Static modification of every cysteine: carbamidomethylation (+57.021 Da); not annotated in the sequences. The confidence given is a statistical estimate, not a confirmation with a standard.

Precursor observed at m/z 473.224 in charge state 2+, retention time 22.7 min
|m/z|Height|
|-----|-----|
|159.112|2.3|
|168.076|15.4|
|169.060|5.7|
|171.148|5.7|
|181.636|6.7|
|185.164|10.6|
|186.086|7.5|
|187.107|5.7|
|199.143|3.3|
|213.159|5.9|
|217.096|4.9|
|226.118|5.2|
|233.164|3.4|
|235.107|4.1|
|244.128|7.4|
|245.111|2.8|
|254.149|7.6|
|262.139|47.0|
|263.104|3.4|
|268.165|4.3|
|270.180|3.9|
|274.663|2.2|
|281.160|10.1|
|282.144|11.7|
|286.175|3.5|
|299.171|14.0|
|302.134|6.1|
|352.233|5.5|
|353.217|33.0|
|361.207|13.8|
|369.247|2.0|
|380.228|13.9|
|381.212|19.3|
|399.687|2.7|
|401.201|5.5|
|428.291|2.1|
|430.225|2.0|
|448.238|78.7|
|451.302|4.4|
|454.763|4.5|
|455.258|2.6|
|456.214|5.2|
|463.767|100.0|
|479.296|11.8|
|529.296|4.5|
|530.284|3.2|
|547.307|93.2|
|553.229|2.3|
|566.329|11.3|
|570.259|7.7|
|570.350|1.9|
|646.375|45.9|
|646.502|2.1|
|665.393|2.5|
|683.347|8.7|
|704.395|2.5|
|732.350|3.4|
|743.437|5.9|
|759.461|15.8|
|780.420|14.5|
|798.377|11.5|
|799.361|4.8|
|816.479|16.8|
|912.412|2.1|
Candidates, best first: {"FDINHGDK": "70%", "something unlisted": "30%"}
Precursor neutral mass: 944.433 Da
Peaks accounted for: 235.107 -> a2, 244.128 -> y2-18, 245.111 -> y2-17, 262.139 -> y2, 263.104 -> b2, 302.134 -> y3-17, 399.687 -> y7(2+), 456.214 -> y4, 553.229 -> y5-17, 570.259 -> y5, 683.347 -> y6, 798.377 -> y7

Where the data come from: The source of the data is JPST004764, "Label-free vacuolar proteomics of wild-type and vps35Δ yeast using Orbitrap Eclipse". Sample source (organism): Saccharomyces cerevisiae. Conditions of this sample: strain: BY4741; material: isolated vacuoles; genotype: vps35 deletion; time: stationary phase. The proteins underwent trypsin digestion. For these measurements the instrument was Orbitrap Eclipse and fragmentation was done by HCD.